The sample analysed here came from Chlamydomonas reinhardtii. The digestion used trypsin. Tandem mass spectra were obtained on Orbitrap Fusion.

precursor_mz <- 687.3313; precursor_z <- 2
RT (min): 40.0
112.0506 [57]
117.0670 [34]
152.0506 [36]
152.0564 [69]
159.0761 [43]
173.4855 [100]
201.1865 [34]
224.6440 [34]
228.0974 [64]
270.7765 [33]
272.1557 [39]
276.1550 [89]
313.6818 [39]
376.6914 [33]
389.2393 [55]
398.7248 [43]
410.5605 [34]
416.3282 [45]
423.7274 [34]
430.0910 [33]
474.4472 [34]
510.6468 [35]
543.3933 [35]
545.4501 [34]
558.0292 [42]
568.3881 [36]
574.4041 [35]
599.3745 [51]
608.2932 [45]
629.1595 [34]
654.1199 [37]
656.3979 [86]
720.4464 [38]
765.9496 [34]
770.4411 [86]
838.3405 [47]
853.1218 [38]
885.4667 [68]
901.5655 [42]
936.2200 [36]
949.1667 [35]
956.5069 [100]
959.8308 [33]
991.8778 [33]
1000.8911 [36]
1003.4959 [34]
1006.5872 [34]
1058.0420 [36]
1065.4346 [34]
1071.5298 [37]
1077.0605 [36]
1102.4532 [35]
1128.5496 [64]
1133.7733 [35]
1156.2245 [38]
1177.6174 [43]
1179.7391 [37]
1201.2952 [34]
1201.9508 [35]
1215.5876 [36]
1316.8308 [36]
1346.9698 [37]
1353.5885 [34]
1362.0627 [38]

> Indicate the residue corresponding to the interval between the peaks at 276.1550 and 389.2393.
Gap of 113.0843 observed, consistent with residue mass 113.0841 for leucine or isoleucine (L/I).

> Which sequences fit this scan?
1. ASSGDADNGPLIEK (99%)

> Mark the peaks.
276.16: y(2), 389.24: y(3), 599.37: y(5), 656.40: y(6), 770.44: y(7), 885.47: y(8), 956.51: y(9), 1071.53: y(10), 1128.55: y(11), 1215.59: y(12), 608.29: y(12)++, 159.08: b(2), 228.10: b(3)-H2O

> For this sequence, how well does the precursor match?
Expected m/z 687.3308; deviation +0.7 ppm.

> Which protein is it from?
oligopeptidase A (CHLRE_13g572900v5, A0A2K3CZT0), residues 335 to 348.